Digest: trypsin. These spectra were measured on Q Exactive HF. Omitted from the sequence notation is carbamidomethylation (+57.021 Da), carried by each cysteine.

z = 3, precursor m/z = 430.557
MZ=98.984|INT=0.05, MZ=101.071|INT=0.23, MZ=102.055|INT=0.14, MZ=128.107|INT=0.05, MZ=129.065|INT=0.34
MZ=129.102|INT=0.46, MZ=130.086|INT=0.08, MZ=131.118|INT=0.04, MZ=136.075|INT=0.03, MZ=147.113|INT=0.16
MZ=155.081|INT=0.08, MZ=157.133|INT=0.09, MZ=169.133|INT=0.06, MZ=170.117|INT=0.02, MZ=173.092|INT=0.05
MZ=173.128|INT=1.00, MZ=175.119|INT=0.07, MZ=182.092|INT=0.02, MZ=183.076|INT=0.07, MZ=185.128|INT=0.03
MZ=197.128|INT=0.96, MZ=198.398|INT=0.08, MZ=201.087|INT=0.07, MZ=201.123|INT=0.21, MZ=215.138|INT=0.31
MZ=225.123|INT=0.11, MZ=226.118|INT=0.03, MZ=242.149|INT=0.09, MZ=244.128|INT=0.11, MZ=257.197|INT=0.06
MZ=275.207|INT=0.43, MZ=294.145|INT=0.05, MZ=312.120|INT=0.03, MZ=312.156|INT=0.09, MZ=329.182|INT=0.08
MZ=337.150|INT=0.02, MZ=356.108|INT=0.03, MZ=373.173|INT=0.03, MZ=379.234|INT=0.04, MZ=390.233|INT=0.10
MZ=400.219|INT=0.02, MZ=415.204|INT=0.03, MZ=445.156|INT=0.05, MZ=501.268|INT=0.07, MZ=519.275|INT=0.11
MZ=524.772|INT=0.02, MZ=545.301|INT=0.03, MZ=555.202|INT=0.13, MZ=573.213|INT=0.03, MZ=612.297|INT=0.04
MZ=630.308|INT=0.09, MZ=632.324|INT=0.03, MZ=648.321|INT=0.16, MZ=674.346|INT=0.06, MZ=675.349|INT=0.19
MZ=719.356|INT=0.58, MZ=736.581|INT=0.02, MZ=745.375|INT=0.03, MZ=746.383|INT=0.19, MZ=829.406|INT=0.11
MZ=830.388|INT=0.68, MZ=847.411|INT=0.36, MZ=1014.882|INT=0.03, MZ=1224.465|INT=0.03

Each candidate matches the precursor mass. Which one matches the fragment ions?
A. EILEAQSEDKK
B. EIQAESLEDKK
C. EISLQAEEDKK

Option: C; peptide: EISLQAEEDKK.

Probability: 99%
Peak identities: 101.071 is immonium Q, 102.055 is a1, 129.102 is y1-18, 130.086 is y1-17, 147.113 is y1, 215.138 is a2, 225.123 is b2-18, 257.197 is y2-18, 275.207 is y2, 312.156 is b3-18, 329.182 is internal-SLQ, 373.173 is internal-EDK, 390.233 is y3, 400.219 is internal-SLQA, 415.204 is y7-18^2, 445.156 is internal-AEED, 501.268 is y4-18, 519.275 is y4, 630.308 is y5-18, 648.321 is y5, 719.356 is y6, 829.406 is y7-18, 830.388 is y7-17, 847.411 is y7